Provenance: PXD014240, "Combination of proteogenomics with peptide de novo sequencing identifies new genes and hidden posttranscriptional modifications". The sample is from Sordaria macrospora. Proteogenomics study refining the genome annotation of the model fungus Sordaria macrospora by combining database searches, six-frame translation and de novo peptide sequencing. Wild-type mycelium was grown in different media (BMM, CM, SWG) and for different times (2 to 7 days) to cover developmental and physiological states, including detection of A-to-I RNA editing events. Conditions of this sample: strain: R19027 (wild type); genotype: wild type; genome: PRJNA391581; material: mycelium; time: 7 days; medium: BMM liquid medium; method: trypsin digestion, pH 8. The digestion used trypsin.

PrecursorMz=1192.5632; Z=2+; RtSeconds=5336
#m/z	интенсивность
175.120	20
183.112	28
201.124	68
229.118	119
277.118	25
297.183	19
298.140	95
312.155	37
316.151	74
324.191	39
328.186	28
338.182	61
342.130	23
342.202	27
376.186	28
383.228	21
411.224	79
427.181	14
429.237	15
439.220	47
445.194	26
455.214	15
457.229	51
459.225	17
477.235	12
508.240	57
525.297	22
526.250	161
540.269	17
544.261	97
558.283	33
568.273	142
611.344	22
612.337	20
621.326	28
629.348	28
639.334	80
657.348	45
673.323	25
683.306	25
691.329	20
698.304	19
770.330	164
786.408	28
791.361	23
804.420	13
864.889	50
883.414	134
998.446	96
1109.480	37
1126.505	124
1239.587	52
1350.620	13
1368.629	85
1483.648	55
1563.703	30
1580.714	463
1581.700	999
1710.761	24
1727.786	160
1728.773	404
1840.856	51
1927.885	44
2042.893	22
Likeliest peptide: EVLDSIFPDEIQDISDTEYR
Confidence: confident
Modifications: none | Molecular formula: C104H158N24O40 | Precursor error: +2.2 ppm | Explained intensity: 59% | Bond coverage: 17 of 19 | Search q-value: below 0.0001 | From protein: RWD domain-containing protein (SMACR_04245, A0A8S8ZSG6) | Protein positions: 11-30 | Observed mass: 2383.112 Da | Order not shown by the fragments: E1-V2, T17-E18
Explained peaks: 175.120 -> y1; 201.124 -> a2; 229.118 -> b2; 298.140 -> internal LDS-H2O; 316.151 -> internal LDS; 324.191 -> b3-H2O; 328.186 -> internal VLD; 338.182 -> y2; 342.130 -> internal PDE; 342.202 -> b3; 429.237 -> a4; 439.220 -> b4-H2O; 455.214 -> internal PDEI; 457.229 -> b4; 526.250 -> b5-H2O; 544.261 -> b5; 568.273 -> y4; 629.348 -> a6; 639.334 -> b6-H2O; 657.348 -> b6; 683.306 -> y5; 698.304 -> internal PDEIQD; 770.330 -> y6; 786.408 -> b7-H2O; 804.420 -> b7; 883.414 -> y7; 998.446 -> y8; 1109.480 -> y9-NH3; 1126.505 -> y9; 1239.587 -> y10; 1350.620 -> y11-H2O; 1368.629 -> y11; 1483.648 -> y12; 1563.703 -> y13-NH3; 1580.714 -> y13; 1710.761 -> y14-NH3; 1727.786 -> y14; 1840.856 -> y15; 1927.885 -> y16; 2042.893 -> y17